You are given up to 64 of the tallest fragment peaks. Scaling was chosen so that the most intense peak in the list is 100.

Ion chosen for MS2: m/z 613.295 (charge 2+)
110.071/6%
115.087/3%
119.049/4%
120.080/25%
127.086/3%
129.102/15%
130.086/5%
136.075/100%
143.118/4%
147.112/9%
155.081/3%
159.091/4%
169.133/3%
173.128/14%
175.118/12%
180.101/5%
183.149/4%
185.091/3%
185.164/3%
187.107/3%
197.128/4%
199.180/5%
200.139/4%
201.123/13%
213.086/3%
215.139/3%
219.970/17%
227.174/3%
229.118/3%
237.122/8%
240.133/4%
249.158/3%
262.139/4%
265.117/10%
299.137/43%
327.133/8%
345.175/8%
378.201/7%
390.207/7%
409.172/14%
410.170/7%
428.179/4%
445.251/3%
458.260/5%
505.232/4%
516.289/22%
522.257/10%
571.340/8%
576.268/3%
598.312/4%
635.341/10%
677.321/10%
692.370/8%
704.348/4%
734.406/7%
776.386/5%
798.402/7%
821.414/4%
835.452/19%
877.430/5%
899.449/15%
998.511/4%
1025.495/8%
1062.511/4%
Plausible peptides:
- YYTYLIM[Oxidation]N[Deamidated]K, probability 0.99
PTMs: oxidation on M7 and deamidation on N8
Formula: C58H84N10O17S
Bond coverage: 8 of 8
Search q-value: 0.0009
Protein match: Complement C3 (C3, P01024)
Location: 489-497
Taxon: Homo sapiens
Peak labels: y1 at 147.112; y2 at 262.139; y3 at 409.172; y4 at 522.257; y5 at 635.341; y6 at 798.402; y7 at 899.449; y8 at 1062.511; b2 at 327.133; b3 at 428.179; y1-H2O at 129.102; y1-NH3 at 130.086; y3-CH4SO at 345.175; y4-CH4SO at 458.260; y4-NH3 at 505.232; y5-CH4SO at 571.340; y6-CH4SO at 734.406; y7-CH4SO at 835.452; y8-CH4SO at 998.511; b3-H2O at 410.170; a2 at 299.137; int. LI-CO at 199.180; int. LI at 227.174; int. YT-CO at 237.122; int. YT at 265.117; int. TYL at 378.201; Y immonium at 136.075

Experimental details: Source species: Homo sapiens. Digestion of the proteins employed trypsin.